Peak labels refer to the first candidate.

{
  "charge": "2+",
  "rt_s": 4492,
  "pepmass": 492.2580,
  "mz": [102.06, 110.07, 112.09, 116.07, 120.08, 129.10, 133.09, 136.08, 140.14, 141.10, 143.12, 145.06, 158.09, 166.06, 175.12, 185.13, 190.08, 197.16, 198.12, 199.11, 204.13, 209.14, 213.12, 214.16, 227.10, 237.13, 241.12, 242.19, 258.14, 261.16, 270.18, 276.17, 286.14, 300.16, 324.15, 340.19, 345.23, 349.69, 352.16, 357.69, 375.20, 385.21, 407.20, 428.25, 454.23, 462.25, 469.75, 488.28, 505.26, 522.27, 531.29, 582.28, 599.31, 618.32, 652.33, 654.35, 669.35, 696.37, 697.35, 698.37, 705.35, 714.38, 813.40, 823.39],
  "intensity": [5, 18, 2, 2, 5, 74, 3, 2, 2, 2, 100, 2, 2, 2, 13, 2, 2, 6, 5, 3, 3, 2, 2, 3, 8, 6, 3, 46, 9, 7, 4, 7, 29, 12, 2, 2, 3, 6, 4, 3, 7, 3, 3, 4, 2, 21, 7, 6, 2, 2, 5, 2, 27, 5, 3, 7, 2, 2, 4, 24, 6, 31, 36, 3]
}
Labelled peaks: immonium H = 110.07 | immonium R-NH3 = 112.09 | a1 = 143.12 | y1-NH3 = 158.09 | y1 = 175.12 | VH-CO internal = 209.14 | VH internal = 237.13 | a2 = 258.14 | y2 = 276.17 | b2 = 286.14 | y4(2+) = 300.16 | HW internal = 324.15 | y5(2+) = 349.69 | DVH internal = 352.16 | b3 = 385.21 | y6(2+) = 407.20 | y3 = 462.25 | b4 = 522.27 | y4-NH3 = 582.28 | y4 = 599.31 | y5 = 698.37 | y6 = 813.40
Top hit: (cam)-IDVHWTR
Reliability: very likely
Runners-up: n/a
Molecular formula: C44H66N14O12
Calculated monoisotopic mass: 982.4985 Da
Matched intensity: 53%
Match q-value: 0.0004
Protein: Zinc-alpha-2-glycoprotein (AZGP1, P25311)
Taxon: Homo sapiens
Measured neutral mass: 982.501 Da

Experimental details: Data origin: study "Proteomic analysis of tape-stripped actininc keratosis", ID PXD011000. Sample organism: Homo sapiens. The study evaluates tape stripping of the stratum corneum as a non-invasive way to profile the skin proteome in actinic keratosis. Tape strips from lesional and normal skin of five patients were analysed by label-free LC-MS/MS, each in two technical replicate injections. Experimental condition: material: skin stratum corneum (tape strip); clinical group: actinic keratosis lesion. Digestion of the proteins employed trypsin. For these measurements the instrument was Q Exactive and fragmentation was done by HCD.